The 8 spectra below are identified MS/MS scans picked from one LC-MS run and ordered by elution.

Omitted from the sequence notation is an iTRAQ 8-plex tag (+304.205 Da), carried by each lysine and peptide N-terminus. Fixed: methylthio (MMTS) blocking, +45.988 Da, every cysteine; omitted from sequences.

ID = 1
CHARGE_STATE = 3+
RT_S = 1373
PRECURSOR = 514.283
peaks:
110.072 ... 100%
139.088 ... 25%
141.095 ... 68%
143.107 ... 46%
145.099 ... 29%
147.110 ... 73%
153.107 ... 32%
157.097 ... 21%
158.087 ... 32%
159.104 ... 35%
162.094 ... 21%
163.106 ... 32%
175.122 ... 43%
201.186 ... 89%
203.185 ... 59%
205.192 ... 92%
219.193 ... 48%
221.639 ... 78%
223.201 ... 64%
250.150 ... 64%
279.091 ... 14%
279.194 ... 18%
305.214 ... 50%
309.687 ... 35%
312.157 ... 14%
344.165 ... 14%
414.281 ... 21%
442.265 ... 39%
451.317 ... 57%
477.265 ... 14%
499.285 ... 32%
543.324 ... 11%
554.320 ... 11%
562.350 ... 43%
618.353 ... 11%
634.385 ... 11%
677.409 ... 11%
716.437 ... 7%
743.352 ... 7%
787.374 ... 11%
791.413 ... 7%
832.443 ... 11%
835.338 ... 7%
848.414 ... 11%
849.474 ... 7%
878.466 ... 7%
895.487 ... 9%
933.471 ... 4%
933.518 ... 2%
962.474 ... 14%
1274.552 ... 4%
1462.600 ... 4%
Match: HGFSDNQK - very strong, 98%
Monoisotopic mass: 1539.8255 Da
Residues the ladder does not order: S4-D5
Ions assigned:
- 110.072: imm H
- 221.639: b1++
- 250.150: b2++
- 305.214: whole tag
- 414.281: a1
- 442.265: b1
- 451.317: y1
- 499.285: b2
- 562.350: y2-NH3
- 791.413: y4-NH3
- 848.414: b5
- 878.466: y5-NH3
- 895.487: y5
- 962.474: b6

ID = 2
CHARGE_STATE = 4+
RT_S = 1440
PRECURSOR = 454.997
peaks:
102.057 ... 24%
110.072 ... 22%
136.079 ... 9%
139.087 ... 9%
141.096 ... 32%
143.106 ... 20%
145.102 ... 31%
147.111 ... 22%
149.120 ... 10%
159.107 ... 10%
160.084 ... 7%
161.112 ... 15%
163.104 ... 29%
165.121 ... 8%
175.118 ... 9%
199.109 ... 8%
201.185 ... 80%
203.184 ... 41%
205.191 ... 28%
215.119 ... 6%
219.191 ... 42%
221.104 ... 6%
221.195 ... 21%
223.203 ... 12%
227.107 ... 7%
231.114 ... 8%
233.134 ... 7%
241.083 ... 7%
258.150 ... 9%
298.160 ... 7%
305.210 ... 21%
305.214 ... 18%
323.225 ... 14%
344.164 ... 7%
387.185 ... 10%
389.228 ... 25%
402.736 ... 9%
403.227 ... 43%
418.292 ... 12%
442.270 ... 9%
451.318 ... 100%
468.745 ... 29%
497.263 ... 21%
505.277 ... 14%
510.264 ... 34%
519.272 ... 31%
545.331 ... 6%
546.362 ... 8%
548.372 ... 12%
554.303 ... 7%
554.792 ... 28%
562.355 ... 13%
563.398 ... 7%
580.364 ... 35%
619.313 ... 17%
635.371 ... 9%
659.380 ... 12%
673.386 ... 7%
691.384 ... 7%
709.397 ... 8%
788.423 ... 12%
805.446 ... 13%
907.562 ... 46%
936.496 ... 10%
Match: TRNEMTAEEK - very strong, 99%
Monoisotopic mass: 1815.9610 Da
Residues the ladder does not order: T1-R2, N3-E4
Ions assigned:
- 102.057: imm E
- 305.214: whole tag
- 403.227: b4++
- 451.318: y1
- 468.745: b5++
- 510.264: b6-H2O++
- 519.272: b6++
- 545.331: b2-NH3
- 554.792: b7++
- 562.355: b2
- 580.364: y2
- 619.313: b8++
- 659.380: b3-NH3
- 691.384: y3-H2O
- 709.397: y3
- 788.423: b4-NH3
- 805.446: b4
- 936.496: b5

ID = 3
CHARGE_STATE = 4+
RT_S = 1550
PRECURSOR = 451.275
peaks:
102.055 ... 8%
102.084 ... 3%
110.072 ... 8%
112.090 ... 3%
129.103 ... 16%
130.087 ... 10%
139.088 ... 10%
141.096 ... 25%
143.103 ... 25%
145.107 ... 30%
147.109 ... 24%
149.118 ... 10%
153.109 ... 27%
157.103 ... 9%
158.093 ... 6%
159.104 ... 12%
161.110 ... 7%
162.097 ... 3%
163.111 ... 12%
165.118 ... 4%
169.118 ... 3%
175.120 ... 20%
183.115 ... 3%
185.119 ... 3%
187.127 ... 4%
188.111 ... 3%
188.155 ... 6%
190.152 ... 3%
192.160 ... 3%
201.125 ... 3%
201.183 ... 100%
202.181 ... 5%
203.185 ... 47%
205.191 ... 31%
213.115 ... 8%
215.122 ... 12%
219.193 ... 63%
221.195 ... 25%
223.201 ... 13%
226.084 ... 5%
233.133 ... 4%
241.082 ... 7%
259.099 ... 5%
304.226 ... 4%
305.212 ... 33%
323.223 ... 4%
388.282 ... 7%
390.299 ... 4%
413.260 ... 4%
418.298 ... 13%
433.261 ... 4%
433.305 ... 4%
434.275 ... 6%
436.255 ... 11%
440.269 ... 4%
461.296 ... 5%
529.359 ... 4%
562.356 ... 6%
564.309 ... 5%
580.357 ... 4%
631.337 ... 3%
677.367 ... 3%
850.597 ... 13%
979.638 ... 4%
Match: IKEENEK - strong, 90%
Monoisotopic mass: 1801.0713 Da
Residues the ladder does not order: E4-N5, E6-K7
Ions assigned:
- 102.055: imm E
- 305.212: whole tag
- 390.299: a1
- 418.298: b1
- 433.305: y1-H2O
- 562.356: y2-H2O
- 580.357: y2
- 677.367: y3-NH3
- 850.597: b2
- 979.638: b3

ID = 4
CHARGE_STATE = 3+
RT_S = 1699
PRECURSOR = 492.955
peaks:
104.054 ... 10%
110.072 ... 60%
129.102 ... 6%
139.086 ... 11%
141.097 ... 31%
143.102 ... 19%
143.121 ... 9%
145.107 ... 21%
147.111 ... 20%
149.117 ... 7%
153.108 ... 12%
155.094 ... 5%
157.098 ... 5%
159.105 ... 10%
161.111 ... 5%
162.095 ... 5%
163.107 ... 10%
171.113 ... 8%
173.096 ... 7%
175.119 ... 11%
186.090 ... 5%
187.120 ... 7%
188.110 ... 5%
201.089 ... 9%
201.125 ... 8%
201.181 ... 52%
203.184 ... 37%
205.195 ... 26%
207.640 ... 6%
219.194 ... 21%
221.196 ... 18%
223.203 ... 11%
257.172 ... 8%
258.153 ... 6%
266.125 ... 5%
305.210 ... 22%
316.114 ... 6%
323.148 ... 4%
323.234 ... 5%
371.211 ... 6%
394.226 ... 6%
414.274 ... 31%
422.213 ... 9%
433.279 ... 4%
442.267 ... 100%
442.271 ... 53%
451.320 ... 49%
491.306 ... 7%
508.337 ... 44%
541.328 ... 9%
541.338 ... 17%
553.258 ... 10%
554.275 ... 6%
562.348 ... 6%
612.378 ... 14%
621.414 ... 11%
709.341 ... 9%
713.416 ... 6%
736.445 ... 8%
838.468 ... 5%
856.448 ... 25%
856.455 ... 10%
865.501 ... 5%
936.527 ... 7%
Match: HVAEDLGK - very strong, 99%
Monoisotopic mass: 1475.8558 Da
Residues the ladder does not order: none
Ions assigned:
- 110.072: imm H
- 305.210: whole tag
- 316.114: internal-AED
- 371.211: b4++
- 414.274: a1
- 442.271: b1
- 451.320: y1
- 491.306: y2-NH3
- 508.337: y2
- 541.338: b2
- 612.378: b3
- 621.414: y3
- 736.445: y4
- 856.448: b5
- 865.501: y5
- 936.527: y6

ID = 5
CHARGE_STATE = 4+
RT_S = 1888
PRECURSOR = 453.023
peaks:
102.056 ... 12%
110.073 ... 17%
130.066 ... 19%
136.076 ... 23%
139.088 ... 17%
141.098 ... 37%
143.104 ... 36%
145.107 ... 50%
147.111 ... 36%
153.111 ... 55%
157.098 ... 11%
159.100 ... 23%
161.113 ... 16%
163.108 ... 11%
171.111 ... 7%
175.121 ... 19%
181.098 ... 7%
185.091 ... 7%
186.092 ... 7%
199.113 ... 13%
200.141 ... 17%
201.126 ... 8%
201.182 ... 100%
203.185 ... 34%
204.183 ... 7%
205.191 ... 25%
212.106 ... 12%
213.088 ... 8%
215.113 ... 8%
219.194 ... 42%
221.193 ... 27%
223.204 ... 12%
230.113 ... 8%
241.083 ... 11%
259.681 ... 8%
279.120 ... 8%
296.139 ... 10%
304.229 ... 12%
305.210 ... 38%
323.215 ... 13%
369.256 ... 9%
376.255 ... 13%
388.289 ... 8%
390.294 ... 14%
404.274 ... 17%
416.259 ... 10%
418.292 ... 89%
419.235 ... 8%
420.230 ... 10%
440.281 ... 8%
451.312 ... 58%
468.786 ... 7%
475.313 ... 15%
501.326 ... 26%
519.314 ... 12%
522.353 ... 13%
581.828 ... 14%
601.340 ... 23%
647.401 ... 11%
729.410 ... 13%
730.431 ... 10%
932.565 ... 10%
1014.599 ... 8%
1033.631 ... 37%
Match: LTQEPESIRK - very strong, 99%
Monoisotopic mass: 1808.0617 Da
Residues the ladder does not order: T2-Q3, S7-R9
Ions assigned:
- 305.210: whole tag
- 390.294: a1
- 404.274: y4++
- 418.292: b1
- 451.312: y1
- 468.786: y5++
- 501.326: b2-H2O
- 581.828: y7++
- 647.401: b3
- 1033.631: y6

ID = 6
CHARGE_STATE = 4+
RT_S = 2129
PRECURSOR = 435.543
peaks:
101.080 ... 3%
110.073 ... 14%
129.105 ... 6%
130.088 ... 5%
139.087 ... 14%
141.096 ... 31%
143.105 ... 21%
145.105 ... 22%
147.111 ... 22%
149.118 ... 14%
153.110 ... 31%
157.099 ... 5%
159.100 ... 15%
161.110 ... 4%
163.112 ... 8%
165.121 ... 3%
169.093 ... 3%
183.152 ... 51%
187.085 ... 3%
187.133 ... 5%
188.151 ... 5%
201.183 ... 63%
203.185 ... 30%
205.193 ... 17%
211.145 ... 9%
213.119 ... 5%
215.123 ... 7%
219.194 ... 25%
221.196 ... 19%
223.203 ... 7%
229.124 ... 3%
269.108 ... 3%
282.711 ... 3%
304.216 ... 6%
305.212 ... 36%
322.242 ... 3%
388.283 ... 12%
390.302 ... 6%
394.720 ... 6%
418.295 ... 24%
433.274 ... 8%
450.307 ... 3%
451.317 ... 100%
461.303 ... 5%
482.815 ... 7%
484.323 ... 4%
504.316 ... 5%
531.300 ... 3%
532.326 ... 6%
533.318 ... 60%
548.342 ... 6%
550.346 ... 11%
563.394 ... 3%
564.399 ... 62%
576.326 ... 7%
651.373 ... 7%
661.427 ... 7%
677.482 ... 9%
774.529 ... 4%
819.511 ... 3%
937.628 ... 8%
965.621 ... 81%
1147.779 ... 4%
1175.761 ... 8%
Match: IDKPILK - strong, 95%
Monoisotopic mass: 1738.1485 Da
Residues the ladder does not order: none
Ions assigned:
- 305.212: whole tag
- 390.302: a1
- 418.295: b1
- 451.317: y1
- 533.318: b2
- 564.399: y2
- 661.427: y6++
- 677.482: y3
- 774.529: y4
- 937.628: a3
- 965.621: b3
- 1175.761: b5

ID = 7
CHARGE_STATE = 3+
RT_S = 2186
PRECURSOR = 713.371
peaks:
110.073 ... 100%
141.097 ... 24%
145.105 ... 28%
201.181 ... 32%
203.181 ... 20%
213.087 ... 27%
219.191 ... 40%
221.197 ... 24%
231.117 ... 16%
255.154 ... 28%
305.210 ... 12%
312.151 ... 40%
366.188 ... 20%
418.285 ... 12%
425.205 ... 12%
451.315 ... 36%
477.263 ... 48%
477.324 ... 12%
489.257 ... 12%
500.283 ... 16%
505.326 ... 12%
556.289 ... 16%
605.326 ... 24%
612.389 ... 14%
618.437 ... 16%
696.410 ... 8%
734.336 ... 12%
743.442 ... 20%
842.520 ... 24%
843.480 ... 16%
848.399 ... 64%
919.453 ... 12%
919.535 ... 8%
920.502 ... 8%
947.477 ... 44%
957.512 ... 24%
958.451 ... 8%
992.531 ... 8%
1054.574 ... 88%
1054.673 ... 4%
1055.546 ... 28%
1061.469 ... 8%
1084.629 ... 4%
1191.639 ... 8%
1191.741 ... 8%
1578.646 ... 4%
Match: GDQENVHPDVMLVQPR - strong, 90%
Monoisotopic mass: 2137.0893 Da
Residues the ladder does not order: G1-D2, E4-N5, D9-M11, L12-R16
Ions assigned:
- 110.073: imm H
- 477.263: b2
- 605.326: b3
- 612.389: y5
- 848.399: b5
- 947.477: b6
- 957.512: y8
- 1054.574: y9
- 1191.639: y10

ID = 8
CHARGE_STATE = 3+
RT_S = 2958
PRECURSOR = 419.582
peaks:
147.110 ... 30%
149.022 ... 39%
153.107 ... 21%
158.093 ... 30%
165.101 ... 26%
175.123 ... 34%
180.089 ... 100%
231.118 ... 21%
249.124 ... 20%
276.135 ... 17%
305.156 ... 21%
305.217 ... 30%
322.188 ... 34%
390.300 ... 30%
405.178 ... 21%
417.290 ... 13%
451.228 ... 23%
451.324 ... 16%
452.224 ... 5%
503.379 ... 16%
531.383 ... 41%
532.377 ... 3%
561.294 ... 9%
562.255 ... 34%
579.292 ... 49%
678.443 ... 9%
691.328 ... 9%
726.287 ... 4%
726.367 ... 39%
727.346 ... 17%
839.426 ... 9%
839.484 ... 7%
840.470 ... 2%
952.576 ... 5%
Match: ILFQEFR - very strong, 99%
Monoisotopic mass: 1255.7232 Da
Residues the ladder does not order: F6-R7
Ions assigned:
- 158.093: y1-NH3
- 276.135: internal-FQ
- 305.156: y2-NH3
- 322.188: y2
- 390.300: a1
- 405.178: internal-FQE
- 451.228: y3
- 503.379: a2
- 531.383: b2
- 562.255: y4-NH3
- 579.292: y4
- 678.443: b3
- 726.367: y5
- 839.426: y6

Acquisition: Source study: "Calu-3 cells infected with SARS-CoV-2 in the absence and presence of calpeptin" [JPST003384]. The sample analysed here came from Homo sapiens. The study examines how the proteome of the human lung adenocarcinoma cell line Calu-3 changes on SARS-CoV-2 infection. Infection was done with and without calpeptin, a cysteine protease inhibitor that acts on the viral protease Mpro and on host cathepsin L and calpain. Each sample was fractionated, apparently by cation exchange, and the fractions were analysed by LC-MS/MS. Conditions of this sample: strain: Calu-3; material: cells. Digestion of the proteins employed trypsin. The spectra were recorded on TripleTOF 5600.